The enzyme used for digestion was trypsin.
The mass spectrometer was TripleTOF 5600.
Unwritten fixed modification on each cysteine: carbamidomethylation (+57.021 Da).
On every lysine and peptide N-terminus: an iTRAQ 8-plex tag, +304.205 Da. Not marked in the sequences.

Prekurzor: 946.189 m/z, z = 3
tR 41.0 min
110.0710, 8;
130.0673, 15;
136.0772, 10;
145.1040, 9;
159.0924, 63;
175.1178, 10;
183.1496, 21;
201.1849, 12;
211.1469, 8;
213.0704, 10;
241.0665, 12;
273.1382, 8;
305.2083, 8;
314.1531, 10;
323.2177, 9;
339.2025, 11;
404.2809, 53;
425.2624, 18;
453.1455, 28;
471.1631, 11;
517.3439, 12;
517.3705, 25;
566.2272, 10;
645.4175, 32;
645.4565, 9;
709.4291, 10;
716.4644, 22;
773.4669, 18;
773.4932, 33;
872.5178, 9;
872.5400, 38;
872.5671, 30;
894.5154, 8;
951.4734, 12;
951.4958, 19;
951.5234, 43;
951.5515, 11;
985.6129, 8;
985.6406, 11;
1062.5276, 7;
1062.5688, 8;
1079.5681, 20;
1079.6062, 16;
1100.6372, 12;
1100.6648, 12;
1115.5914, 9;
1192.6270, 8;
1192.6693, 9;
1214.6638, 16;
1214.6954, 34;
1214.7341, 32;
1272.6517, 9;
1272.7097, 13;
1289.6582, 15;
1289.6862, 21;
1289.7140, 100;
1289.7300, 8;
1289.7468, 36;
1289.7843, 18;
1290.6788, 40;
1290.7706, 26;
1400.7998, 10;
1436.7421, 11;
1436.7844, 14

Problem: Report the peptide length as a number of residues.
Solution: 23 residues in total.

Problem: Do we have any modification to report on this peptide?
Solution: No reportable modification.

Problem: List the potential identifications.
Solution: VLQAGVLDNWFPLQGGQGQVHLR (99%)

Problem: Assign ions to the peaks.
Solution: [(110.0710, "imm H"), (159.0924, "imm W"), (175.1178, "y1"), (183.1496, "internal PL-CO"), (211.1469, "internal PL"), (339.2025, "internal PLQ"), (404.2809, "b1"), (425.2624, "y3"), (517.3705, "b2"), (645.4175, "b3"), (716.4644, "b4"), (773.4932, "b5"), (872.5400, "b6"), (951.5234, "y9"), (985.6406, "b7"), (1062.5276, "y10-NH3"), (1079.5681, "y10"), (1100.6648, "b8"), (1192.6693, "y11"), (1214.6954, "b9"), (1272.7097, "y12-NH3"), (1289.7140, "y12"), (1400.7998, "b10"), (1436.7844, "y13")]

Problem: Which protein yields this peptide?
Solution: Extended synaptotagmin 1 (ESYT1, A0ABI7ZPZ3), residues 423 to 445.